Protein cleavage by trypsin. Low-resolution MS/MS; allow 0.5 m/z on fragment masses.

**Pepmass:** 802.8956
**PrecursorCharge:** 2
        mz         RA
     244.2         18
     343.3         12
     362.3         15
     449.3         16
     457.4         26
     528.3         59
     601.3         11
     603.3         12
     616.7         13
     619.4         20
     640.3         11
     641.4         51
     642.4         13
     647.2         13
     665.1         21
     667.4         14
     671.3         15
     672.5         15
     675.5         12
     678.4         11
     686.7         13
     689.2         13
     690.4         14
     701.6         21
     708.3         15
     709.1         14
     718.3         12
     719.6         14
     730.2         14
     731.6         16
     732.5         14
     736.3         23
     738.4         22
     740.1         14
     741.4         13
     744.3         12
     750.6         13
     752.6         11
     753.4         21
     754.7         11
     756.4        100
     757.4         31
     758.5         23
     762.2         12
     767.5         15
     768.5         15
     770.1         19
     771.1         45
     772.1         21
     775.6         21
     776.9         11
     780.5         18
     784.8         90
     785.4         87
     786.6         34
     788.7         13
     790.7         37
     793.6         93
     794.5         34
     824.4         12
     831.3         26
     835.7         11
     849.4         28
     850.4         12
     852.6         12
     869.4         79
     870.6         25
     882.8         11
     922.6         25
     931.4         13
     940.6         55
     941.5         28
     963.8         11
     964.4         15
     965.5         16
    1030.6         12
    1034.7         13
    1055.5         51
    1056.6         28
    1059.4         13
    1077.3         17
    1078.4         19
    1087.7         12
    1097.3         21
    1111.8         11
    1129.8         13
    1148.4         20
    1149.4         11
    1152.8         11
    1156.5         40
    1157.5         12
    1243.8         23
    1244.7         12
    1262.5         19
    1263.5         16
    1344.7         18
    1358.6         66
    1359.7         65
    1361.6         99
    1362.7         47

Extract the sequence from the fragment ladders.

With m/z 802.8956 and charge 2+, the precursor has a neutral mass of 1603.777 Da.

y ladder from the C-terminus, baseline water + proton = 19.018:
y2 244.2: +225.2 = a gap that could be K/Q + P
y3 343.3: +99.1 = V
y4 457.4: +114.1 = N
y5 528.3: +70.9 = A
y6 641.4: +113.1 = L/I
y7 756.4: +115.0 = D
y8 869.4: +113.0 = L/I
y9 940.6: +71.2 = A
y10 1055.5: +114.9 = D
y11 1156.5: +101.0 = T
y13 1358.6: +202.1 = a gap that could be A + M, or C + V, or D + S, or T + T
From the last y ion to the intact peptide (MH+): 246.2 = a gap that could be D + M, or F + V, or M(+15.99) + V

Take a proton (1.007) as the start and read the b series from the N-terminus:
b 362.3: +361.3 = a gap, left open
b 449.3: +87.0 = S
b 665.1: +215.8 = a gap that could be C + L/I, or D + T, or E + S
b 736.3: +71.2 = A
b 849.4: +113.1 = L/I
b 964.4: +115.0 = D
b 1077.3: +112.9 = L/I
b 1148.4: +71.1 = A
b 1262.5: +114.1 = N
b 1361.6: +99.1 = V
Step from the last b ion to MH+ less water: 225.2 = a gap that could be K/Q + P

The complement of y 1358.6 lies 115.1 from b 362.3: D

These singly charged ions give only part of the sequence: [246.2]DSTDALDLANV[225.2]. L is written for L/I.

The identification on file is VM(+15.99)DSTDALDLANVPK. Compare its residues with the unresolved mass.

246.2 = VM(+15.99) (calculated 246.104)
225.2 = PK (calculated 225.148)
Whole peptide: calculated 1603.776 Da, measured 1603.777.

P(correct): 99%
Assignments: y2 244.2; y3 343.3; b3 362.3; b4 449.3; y4 457.4; y5 528.3; y6 641.4; y6 isotope 642.4; b6-H2O 647.2; b6 665.1; b7-H2O 718.3; b7 736.3; y7-H2O 738.4; y14^2 753.4; y7 756.4; y7 isotope 757.4; precursor-H2O^2 793.6; b8-H2O 831.3; b8 849.4; b8 isotope 850.4; y8 869.4; y8 isotope 870.6; y9-H2O 922.6; y9 940.6; y9 isotope 941.5; b9 964.4; y10 1055.5; y10 isotope 1056.6; b10-H2O 1059.4; b10 1077.3; b11 1148.4; b11 isotope 1149.4; y11 1156.5; y11 isotope 1157.5; b12 1262.5; b12 isotope 1263.5; b13-NH3 1344.7; y13 1358.6; y13 isotope 1359.7; b13 1361.6; b13 isotope 1362.7